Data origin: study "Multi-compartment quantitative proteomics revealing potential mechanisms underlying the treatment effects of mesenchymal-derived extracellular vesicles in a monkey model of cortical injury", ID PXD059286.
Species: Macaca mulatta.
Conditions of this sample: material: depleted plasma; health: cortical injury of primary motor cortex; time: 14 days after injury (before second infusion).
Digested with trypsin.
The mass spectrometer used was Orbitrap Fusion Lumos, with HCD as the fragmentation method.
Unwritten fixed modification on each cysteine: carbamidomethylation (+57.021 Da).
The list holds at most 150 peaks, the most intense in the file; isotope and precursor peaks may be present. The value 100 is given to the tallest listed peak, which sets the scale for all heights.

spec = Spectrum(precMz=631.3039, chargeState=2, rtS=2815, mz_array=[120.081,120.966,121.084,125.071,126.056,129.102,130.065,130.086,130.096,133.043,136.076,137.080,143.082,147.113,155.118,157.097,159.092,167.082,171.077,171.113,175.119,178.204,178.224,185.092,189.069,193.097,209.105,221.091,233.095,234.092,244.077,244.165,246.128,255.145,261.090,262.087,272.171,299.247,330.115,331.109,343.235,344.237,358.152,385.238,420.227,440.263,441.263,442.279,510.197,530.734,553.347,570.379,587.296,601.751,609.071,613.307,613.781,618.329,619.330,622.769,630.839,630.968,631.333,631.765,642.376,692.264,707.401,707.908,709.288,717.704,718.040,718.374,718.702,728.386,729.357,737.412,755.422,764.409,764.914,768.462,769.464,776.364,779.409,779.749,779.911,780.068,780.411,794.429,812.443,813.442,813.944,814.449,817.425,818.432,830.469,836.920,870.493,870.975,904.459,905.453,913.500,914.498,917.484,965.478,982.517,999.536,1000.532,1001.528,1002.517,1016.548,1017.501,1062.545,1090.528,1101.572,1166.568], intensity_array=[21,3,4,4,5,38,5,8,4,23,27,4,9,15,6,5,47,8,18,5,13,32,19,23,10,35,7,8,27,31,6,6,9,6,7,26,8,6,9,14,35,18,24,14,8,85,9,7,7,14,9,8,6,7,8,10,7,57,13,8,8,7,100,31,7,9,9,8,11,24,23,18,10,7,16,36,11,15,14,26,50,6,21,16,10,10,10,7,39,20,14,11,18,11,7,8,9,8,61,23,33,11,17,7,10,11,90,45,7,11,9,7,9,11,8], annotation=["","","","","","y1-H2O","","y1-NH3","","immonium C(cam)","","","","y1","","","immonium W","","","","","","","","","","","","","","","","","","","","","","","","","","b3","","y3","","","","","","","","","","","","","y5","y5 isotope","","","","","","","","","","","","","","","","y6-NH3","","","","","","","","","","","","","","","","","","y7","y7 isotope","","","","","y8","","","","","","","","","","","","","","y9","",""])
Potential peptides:
1. NGWSAQPTCIK [99%]
Mods: only the fixed ones
Chemical formula: C54H84N16O17S
Calculated mass: 1260.5921 Da
Intensity explained: 18%
Cleavages seen: 6 of 10
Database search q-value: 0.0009
Measured neutral mass: 1260.593 Da
Order taken from the database: N1-G2, A5-Q6, P7-T8, C9-I10